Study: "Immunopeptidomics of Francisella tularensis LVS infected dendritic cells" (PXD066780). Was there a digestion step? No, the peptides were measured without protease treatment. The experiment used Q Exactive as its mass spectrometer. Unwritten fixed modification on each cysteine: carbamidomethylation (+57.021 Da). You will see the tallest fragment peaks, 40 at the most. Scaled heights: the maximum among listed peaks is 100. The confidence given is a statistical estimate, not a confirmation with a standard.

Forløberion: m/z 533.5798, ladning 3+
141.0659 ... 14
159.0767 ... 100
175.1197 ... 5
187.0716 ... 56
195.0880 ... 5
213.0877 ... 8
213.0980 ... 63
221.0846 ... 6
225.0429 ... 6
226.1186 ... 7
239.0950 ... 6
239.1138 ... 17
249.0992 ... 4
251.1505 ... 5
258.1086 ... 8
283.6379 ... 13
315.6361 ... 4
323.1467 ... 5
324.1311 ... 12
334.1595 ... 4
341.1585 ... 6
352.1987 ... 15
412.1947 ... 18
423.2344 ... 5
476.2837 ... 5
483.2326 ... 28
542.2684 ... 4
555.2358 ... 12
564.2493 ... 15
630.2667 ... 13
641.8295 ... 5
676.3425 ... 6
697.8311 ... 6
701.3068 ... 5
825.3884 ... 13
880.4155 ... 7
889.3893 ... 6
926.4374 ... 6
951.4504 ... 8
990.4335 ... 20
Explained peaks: 159.08 a2; 187.07 b2; 195.09 y2-H2O; 213.10 y2; 239.11 internal-HT; 251.15 internal-LH; 258.11 b3; 283.64 y6-CH4SO²⁺; 315.64 y6²⁺; 323.15 y3-H2O; 324.13 y3-NH3; 341.16 y3; 352.20 internal-TLH; 412.19 y4; 423.23 internal-ATLH; 483.23 y5; 564.25 y11²⁺; 630.27 y6; 697.83 y14-H2O²⁺; 701.31 y7; 825.39 y9-CH4SO; 880.42 b9-H2O; 889.39 y9; 926.44 y10-CH4SO; 951.45 b10-H2O; 990.43 y10
Best candidate: DAATLHTSTAM[+15.9949]AAQHG
Conf.: confident
Mods: oxidation on M11 | Monoisotopic mass: 1597.7155 Da | Mass error: +1.3 ppm | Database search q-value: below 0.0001 | Stretches of unproven order: D1-A2, T4-L5, S8-T9, H15-G16